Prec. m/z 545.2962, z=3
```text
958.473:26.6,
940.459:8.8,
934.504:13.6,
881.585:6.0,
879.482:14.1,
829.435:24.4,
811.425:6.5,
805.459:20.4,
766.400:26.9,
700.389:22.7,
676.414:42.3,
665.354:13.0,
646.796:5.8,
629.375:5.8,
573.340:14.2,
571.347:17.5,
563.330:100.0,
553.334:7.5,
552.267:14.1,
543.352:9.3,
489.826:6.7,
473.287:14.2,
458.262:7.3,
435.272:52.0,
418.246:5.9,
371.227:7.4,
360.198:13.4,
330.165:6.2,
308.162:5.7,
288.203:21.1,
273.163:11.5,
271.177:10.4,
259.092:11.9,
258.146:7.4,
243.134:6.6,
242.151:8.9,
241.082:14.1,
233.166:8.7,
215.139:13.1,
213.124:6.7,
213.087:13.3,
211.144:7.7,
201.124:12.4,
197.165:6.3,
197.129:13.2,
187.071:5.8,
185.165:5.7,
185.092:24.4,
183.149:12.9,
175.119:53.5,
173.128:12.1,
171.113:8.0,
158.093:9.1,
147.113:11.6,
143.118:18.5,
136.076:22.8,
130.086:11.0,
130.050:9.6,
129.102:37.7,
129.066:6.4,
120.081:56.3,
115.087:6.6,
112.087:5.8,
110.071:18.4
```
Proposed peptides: {"KIESLEEEIQFLR": 0.99}
Molecular formula: C73H120N18O24 | Precursor error: -3.4 ppm | Backbone bonds with an ion: 10 of 12 | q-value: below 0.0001 | From protein: Glial fibrillary acidic protein (GFAP, A0A5F9CMJ0) | Protein positions: 182-194 | Precursor neutral mass: 1632.867 Da | Residues the ladder does not order: K1-E3
Fragment annotation:
```text
958.473:26.6 b8,
940.459:8.8 b8-H2O,
934.504:13.6 y7,
881.585:6.0 ?,
879.482:14.1 ?,
829.435:24.4 b7,
811.425:6.5 b7-H2O,
805.459:20.4 y6,
766.400:26.9 ?,
700.389:22.7 b6,
676.414:42.3 y5,
665.354:13.0 ?,
646.796:5.8 ?,
629.375:5.8 ?,
573.340:14.2 ?,
571.347:17.5 b5,
563.330:100.0 y4,
553.334:7.5 b5-H2O,
552.267:14.1 ?,
543.352:9.3 a5,
489.826:6.7 ?,
473.287:14.2 ?,
458.262:7.3 b4,
435.272:52.0 y3,
418.246:5.9 y3-NH3,
371.227:7.4 b3,
360.198:13.4 ?,
330.165:6.2 internal-IES,
308.162:5.7 ?,
288.203:21.1 y2,
273.163:11.5 ?,
271.177:10.4 y2-NH3,
259.092:11.9 internal-EE,
258.146:7.4 ?,
243.134:6.6 internal-IE,
242.151:8.9 internal-IQ,
241.082:14.1 internal-EE-H2O,
233.166:8.7 ?,
215.139:13.1 internal-IE-CO,
213.124:6.7 ?,
213.087:13.3 ?,
211.144:7.7 ?,
201.124:12.4 internal-SL,
197.165:6.3 ?,
197.129:13.2 ?,
187.071:5.8 ?,
185.165:5.7 ?,
185.092:24.4 ?,
183.149:12.9 ?,
175.119:53.5 y1,
173.128:12.1 internal-SL-CO,
171.113:8.0 ?,
158.093:9.1 y1-NH3,
147.113:11.6 ?,
143.118:18.5 ?,
136.076:22.8 ?,
130.086:11.0 ?,
130.050:9.6 ?,
129.102:37.7 ?,
129.066:6.4 ?,
120.081:56.3 imm(F),
115.087:6.6 ?,
112.087:5.8 imm(R-NH3),
110.071:18.4 ?
```
Likely co-fragmented peptide: DPLTLFEEK (2+, m/z 546.28): 147.113 (y1); 213.087 (b2); 552.267 (y4); 665.354 (y5); 766.400 (y6); 879.482 (y7)

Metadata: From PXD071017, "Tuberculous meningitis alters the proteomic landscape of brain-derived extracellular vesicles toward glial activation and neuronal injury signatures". Species of origin: Oryctolagus cuniculus. Recorded for this sample: material: brain-derived extracellular vesicles. The digesting enzyme was trypsin. Measurements were performed with Orbitrap Exploris 240 as the instrument.